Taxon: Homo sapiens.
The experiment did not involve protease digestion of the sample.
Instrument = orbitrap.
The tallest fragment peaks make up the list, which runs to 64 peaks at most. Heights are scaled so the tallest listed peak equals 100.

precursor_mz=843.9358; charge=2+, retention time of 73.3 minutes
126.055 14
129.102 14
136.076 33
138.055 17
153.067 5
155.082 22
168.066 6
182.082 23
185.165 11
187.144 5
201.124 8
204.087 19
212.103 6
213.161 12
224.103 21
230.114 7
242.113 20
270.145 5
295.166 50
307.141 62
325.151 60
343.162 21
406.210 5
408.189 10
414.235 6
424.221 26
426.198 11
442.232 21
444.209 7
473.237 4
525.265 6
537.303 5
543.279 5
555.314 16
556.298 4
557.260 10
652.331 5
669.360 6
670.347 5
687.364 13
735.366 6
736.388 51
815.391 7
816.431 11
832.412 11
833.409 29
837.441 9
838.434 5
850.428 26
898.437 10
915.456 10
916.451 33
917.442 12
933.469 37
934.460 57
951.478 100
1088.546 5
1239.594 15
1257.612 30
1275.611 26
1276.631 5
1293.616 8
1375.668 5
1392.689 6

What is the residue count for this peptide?
15 residues in total.

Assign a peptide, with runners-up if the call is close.
QTDKTIYTPGSTVLY
Match confidence: confident

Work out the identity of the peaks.
951.478	b8
934.460	b8-NH3
736.388	y7
295.166	y2
933.469	b8-H2O
136.076	Y immonium
833.409	b7-NH3
850.428	b7
1275.611	b12-H2O
182.082	y1
155.082	int(PG)
224.103	int(PGS-H2O)
442.232	int(PGSTV)
343.162	int(TPGS)
242.113	int(PGS)
555.314	int(PGSTVL)
687.364	b6
213.161	int(VL)
185.165	int(VL-CO)
832.412	b7-H2O
557.260	b5-NH3
837.441	y8
201.124	int(TV)
1293.616	b12
230.114	b2
212.103	b2-H2O
669.360	b6-H2O
1392.689	b13
670.347	b6-NH3
1375.668	b13-NH3
473.237	b4

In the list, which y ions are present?
y1, y2, y7 and y8.

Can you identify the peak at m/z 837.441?
The ion y8 accounts for m/z 837.441: the last 8 residues (TPGSTVLY), charge 1+.

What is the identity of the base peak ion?
m/z 951.478 is due to b8, that is, the first 8 residues (QTDKTIYT), charge 1+.

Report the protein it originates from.
Complement C3 (C3, P01024), residues 133 to 147; number of other genes with the same peptide: 1.